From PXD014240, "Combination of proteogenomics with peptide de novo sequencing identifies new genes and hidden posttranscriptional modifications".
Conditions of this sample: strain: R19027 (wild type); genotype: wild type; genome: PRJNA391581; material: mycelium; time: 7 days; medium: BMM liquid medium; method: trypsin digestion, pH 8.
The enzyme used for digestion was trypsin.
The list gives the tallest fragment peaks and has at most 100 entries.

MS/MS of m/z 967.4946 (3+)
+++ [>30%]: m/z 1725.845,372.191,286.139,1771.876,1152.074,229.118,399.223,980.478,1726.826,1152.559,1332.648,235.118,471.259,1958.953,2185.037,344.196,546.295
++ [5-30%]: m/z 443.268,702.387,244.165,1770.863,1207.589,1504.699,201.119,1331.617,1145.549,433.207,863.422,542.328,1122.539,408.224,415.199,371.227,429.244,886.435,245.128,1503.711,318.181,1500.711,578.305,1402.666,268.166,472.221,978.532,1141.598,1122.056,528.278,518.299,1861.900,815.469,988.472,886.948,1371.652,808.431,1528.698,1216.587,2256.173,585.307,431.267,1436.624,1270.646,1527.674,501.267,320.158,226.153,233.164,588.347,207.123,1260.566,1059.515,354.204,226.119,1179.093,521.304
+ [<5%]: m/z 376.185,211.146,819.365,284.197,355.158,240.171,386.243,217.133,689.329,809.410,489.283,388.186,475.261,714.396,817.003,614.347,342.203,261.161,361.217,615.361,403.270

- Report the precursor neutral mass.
  2899.462 Da. Working: subtract the proton mass 1.00728 from the m/z, then multiply by 3.

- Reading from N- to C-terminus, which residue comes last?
  Lysine [K].

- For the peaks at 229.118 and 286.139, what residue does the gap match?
  The peaks are 57.021 apart, matching glycine (G) with residue mass 57.021.

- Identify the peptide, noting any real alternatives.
  DLGLFLGPLGM[+15.9949]PGLTAWSSYHEIGQPK
How sure: near certain, 99%
Alternative assignments: none

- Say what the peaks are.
  m/z 244.165: y2 +PK
m/z 429.244: y4 +GQ
m/z 542.328: y5 +I
m/z 808.431: y7 +HE
m/z 1145.549: y10 +SSY
m/z 1331.617: y11 +W
m/z 1402.666: y12 +A
m/z 1503.711: y13 +T
m/z 1770.863: y16 +PGL
m/z 2185.037: y20
m/z 229.118: b2 +DL
m/z 286.139: b3 +G
m/z 399.223: b4 +L
m/z 546.295: b5 +F
m/z 226.153: y2-H2O
m/z 528.278: b5-H2O
m/z 371.227: a4
m/z 518.299: a5
m/z 268.166: internal LGP
m/z 284.197: internal LGL
m/z 318.181: internal GLF
m/z 415.199: internal PLGM[+15.9949]
m/z 431.267: internal LGLF